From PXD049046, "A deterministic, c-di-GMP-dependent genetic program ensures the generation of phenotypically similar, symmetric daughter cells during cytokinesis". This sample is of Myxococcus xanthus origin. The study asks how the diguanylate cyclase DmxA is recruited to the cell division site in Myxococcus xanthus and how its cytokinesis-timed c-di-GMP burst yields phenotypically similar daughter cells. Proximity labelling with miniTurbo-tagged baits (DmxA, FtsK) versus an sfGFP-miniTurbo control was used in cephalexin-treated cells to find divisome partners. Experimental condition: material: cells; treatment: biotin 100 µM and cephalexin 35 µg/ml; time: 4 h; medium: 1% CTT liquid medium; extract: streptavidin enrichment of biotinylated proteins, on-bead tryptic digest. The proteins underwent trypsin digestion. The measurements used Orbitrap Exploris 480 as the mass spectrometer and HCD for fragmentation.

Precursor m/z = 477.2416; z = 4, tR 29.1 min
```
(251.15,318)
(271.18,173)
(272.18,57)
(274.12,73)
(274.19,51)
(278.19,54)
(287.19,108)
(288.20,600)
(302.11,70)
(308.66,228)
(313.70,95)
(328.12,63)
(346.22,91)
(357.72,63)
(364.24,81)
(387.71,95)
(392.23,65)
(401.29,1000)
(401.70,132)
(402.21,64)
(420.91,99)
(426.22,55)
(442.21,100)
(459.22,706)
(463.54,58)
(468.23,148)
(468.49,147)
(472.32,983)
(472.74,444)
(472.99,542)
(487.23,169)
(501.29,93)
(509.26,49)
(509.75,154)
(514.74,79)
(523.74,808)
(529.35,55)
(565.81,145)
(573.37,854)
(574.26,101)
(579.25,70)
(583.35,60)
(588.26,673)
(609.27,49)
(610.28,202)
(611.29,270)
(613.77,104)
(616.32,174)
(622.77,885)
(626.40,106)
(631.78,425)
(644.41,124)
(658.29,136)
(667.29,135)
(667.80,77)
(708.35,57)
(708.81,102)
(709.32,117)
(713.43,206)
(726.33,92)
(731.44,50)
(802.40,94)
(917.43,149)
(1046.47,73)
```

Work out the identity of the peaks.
{"b2": 251.15, "y2-NH3": 271.18, "y5-H2O^2": 278.19, "y5^2": 287.19, "y2": 288.20, "b5^2": 308.66, "y6-H2O^2": 313.70, "b3-H2O": 346.22, "y7-NH3^2": 357.72, "b3": 364.24, "y3": 401.29, "b6^2": 401.70, "b7^2": 459.22, "y4": 472.32, "parent-H2O^4": 472.74, "parent-NH3^4": 472.99, "b4": 501.29, "b8-H2O^2": 514.74, "b8^2": 523.74, "y5": 573.37, "b9-H2O^2": 579.25, "b9^2": 588.26, "b5": 616.32, "b10-H2O^2": 622.77, "y6-H2O": 626.40, "b10^2": 631.78, "y6": 644.41, "b11-H2O^2": 658.29, "b11^2": 667.29, "b12-H2O^2": 708.81, "b12-H2O^2 iso1": 709.32, "y7-H2O": 713.43, "y7": 731.44, "b6": 802.40, "b7": 917.43, "b8": 1046.47}

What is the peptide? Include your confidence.
HILHDWDEESATAILR, probability 0.99